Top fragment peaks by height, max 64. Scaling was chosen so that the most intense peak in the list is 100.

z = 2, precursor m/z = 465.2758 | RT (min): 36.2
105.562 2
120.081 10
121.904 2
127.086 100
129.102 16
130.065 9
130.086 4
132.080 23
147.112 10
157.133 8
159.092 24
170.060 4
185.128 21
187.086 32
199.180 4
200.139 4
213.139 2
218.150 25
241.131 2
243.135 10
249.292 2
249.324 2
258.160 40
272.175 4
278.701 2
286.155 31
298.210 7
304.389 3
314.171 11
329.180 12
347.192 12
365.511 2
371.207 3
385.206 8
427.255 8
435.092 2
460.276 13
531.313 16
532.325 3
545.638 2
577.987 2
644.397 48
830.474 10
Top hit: VWLALEAK (99%)
PTMs: none | Molecular formula: C45H72N10O11 | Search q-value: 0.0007 | Observed mass: 928.537 Da
Peak assignments:
105.562 2 ?
120.081 10 ?
121.904 2 ?
127.086 100 ?
129.102 16 y1-H2O
130.065 9 ?
130.086 4 y1-NH3
132.080 23 ?
147.112 10 y1
157.133 8 int. LA-CO
159.092 24 W immonium
170.060 4 ?
185.128 21 int. LA
187.086 32 ?
199.180 4 ?
200.139 4 y2-H2O
213.139 2 ?
218.150 25 y2
241.131 2 ?
243.135 10 int. LE
249.292 2 ?
249.324 2 ?
258.160 40 a2
272.175 4 ?
278.701 2 ?
286.155 31 b2
298.210 7 int. LAL
304.389 3 ?
314.171 11 int. ALE
329.180 12 y3-H2O
347.192 12 y3
365.511 2 ?
371.207 3 int. WLA
385.206 8 int. ALEA
427.255 8 int. LALE
435.092 2 ?
460.276 13 y4
531.313 16 y5
532.325 3 ?
545.638 2 ?
577.987 2 ?
644.397 48 y6
830.474 10 y7

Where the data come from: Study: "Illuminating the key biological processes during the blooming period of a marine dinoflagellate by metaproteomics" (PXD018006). Sample: Prorocentrum donghaiense. Recorded for this sample: material: cells (field phytoplankton); setting: coastal sea, dinoflagellate bloom area; extract: tryptic peptides, high-pH reversed-phase fraction. Digestion was done with trypsin. These are HCD spectra acquired on Q Exactive HF.